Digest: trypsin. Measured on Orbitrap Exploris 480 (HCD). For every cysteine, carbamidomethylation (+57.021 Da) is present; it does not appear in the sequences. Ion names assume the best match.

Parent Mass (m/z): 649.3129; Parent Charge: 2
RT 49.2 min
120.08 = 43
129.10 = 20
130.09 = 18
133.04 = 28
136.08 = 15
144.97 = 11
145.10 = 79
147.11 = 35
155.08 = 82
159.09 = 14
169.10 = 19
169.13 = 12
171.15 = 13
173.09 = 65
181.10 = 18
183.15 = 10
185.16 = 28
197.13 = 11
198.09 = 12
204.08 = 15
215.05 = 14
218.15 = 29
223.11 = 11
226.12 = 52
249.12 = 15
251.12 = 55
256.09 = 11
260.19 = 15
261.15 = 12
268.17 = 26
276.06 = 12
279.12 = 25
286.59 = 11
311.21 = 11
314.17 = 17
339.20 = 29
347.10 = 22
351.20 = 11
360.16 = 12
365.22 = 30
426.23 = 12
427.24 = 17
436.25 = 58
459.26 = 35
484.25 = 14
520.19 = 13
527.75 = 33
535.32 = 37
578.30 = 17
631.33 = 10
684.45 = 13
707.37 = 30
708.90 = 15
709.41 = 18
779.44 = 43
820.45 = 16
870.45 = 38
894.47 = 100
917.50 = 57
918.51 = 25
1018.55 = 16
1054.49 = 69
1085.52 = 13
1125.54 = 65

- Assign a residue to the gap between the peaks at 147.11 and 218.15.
  The gap is 71.04, which matches alanine (A), residue mass 71.04.

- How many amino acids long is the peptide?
  12 residues in total.

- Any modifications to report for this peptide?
  No, there is none to report.

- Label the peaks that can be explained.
  - 147.11: y1 +K
- 218.15: y2 +A
- 365.22: y3 +F
- 436.25: y4 +A
- 535.32: y5 +V
- 779.44: y7 +ML
- 894.47: y8 +D
- 1054.49: y9 +C
- 527.75: y9(2+)
- 1125.54: y10 +A
- 173.09: b2 +AT
- 129.10: y1-H2O
- 130.09: y1-NH3
- 155.08: b2-H2O
- 226.12: b3-H2O
- 145.10: a2
- 276.06: internal-CD
- 347.10: internal-ACD
- 520.19: internal-CDML
- 120.08: imm(F)
- 133.04: imm(C(cam))

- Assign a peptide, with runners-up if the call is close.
  * ATACDMLVAFAK: 0.90

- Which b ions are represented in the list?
  b2.

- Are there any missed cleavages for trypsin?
  None present.

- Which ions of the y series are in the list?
  y1, y2, y3, y4, y5, y7, y8, y9 and y10.